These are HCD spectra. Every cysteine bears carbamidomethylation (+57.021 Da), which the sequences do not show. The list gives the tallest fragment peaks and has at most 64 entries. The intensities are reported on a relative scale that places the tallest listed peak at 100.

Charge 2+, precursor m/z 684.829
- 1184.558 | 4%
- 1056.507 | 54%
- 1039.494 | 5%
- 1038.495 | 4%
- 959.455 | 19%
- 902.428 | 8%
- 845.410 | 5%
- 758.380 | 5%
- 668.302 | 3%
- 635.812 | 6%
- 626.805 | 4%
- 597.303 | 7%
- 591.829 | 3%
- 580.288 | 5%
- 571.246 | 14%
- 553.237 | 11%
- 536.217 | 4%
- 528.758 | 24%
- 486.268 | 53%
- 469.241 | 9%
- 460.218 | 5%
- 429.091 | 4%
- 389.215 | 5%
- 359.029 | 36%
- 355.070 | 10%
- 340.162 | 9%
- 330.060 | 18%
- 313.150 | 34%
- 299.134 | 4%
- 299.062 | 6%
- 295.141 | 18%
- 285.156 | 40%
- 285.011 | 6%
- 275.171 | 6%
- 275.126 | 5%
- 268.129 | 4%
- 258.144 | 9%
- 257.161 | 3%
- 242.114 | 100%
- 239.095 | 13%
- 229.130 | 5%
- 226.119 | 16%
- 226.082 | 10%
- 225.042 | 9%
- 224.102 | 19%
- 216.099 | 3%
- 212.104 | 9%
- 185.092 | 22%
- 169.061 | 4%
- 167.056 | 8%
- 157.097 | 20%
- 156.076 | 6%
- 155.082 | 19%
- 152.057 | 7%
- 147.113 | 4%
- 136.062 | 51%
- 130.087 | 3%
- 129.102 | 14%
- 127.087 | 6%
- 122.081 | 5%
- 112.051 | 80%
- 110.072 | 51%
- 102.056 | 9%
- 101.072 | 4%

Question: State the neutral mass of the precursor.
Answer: 1367.643 Da, found by subtracting 1.00728 from the m/z and multiplying the difference by 2.

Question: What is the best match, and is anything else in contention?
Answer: {"SPGAPGGSGSQPNQK": "99%"}

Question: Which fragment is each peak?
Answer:
* 242.114 = b3
* 1056.507 = y11
* 486.268 = y4
* 285.156 = a4
* 313.150 = b4
* 528.758 = y11++
* 185.092 = b2
* 157.097 = a2
* 959.455 = y10
* 155.082 = int PG
* 224.102 = b3-H2O
* 295.141 = b4-H2O
* 226.119 = int QP
* 129.102 = y1-H2O
* 340.162 = int QPN
* 469.241 = y4-NH3
* 258.144 = y2-NH3
* 212.104 = int PN
* 902.428 = y9
* 597.303 = y5-NH3
* 127.087 = int PG-CO
* 275.171 = y2
* 758.380 = y7
* 389.215 = y3
* 845.410 = y8
* 101.072 = immonium Q
* 147.113 = y1
* 299.134 = int PGGS
* 1038.495 = y11-H2O
* 1184.558 = y13
* 216.099 = int SQ
* 130.087 = y1-NH3
* 668.302 = b9
* 257.161 = y2-H2O

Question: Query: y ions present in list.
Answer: y1, y2, y3, y4, y7, y8, y9, y10, y11 and y13.

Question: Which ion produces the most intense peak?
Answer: You are looking at b3 at m/z 242.114, which corresponds to the first 3 residues (SPG), charge 1+.

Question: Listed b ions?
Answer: b2, b3, b4 and b9.

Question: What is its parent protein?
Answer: Zyxin (ZYX, Q15942), residues 281 to 295.